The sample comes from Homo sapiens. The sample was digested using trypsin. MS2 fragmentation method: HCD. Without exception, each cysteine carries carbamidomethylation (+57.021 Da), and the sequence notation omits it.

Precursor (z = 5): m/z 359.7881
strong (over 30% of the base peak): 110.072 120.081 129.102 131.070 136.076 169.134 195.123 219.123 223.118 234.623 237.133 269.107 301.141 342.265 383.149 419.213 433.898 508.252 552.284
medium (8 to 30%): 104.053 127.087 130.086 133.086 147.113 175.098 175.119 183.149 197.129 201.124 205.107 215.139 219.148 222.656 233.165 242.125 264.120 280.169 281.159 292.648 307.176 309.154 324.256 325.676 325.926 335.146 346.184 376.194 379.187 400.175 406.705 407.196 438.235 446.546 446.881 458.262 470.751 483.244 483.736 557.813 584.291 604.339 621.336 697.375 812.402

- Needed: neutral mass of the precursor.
  Evaluating 5 × (m/z − 1.00728) gives 1793.904 Da.

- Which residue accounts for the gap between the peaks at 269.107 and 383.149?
  Between the peaks lies a gap of 114.042, matching asparagine (N), for which the residue mass is 114.043.

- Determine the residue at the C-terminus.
  It is arginine (R).

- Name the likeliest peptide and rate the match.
  1) MHNIPVYKDITHGNR | very high

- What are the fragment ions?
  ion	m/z
immonium M	104.053
immonium H	110.072
immonium Y	136.076
y1	175.119
y4 2+	242.125
b2	269.107
y5 2+	292.648
y3	346.184
b3	383.149
y7 2+	406.705
internal YKD	407.196
b7-H2O 2+	419.213
y11 3+	433.898
internal KDIT	458.262
y8 2+	470.751
y4	483.244
y9 2+	552.284
y5	584.291
y6	697.375
y7	812.402

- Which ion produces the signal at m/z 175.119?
  Identity of m/z 175.119: y1 - the last residue (R), charge 1+.